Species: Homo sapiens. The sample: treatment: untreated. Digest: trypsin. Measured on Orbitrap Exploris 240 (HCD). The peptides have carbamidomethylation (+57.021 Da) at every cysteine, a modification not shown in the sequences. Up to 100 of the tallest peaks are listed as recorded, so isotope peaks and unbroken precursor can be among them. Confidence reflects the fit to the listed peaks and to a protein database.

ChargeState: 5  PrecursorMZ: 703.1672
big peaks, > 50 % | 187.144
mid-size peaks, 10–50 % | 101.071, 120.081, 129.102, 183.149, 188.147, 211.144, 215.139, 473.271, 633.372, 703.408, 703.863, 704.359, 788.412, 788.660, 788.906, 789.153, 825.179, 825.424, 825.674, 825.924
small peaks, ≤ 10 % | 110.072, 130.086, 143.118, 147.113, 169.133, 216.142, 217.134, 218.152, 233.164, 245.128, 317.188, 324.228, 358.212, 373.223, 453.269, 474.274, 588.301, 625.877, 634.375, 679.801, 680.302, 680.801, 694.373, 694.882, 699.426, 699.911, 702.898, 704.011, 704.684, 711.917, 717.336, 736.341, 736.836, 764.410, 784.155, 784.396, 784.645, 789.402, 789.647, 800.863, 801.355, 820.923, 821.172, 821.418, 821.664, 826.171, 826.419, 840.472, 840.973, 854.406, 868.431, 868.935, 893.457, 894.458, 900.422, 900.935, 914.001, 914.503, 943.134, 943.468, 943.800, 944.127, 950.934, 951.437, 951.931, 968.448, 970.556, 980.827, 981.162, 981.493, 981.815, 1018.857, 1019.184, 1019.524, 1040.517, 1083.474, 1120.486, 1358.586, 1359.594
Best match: TLFPLIEAKKKDQVTAQEIFQDNHEDGPTAK
Probability: 99%
Could also be: none found
Modifications: none
Chemical formula: C156H247N41O51
Explained intensity: 53%
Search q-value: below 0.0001
Protein match: X-ray repair cross-complementing protein 5 (XRCC5, P13010)
Position in protein: 535-565
Precursor neutral mass: 3510.800 Da
What each peak is: 187.144: a2+, 215.139: b2+, 120.081: imm. F, 129.102: y1-H2O+, 473.271: y5+, 211.144: internal PL, 188.147: a2+ isotope, 183.149: internal PL-CO, 101.071: imm. Q, 679.801: y12++, 147.113: y1+, 217.134: internal FP-CO, 680.302: y12++ isotope, 981.493: y26+++ 2nd isotope, 943.468: y25+++ isotope, 951.437: y17++ isotope, 245.128: internal FP, 981.162: y26+++ isotope, 358.212: internal LFP, 900.422: y16++, 950.934: y17++, 736.341: y13++, 130.086: y1-NH3+, 1083.474: y10+, 943.800: y25+++ 2nd isotope, 800.863: y14++, 216.142: b2+ isotope, 736.836: y13++ isotope, 474.274: y5+ isotope, 717.336: y7+, 943.134: y25+++, 951.931: y17++ 2nd isotope, 980.827: y26+++, 1358.586: y12+, 324.228: internal PLI, 218.152: y2+, 110.072: imm. H, 588.301: y6+, 854.406: y8+, 453.269: internal PLIE, 1359.594: y12+ isotope, 968.448: y9+, 944.127: y25+++ 3rd isotope, 680.801: y12++ 2nd isotope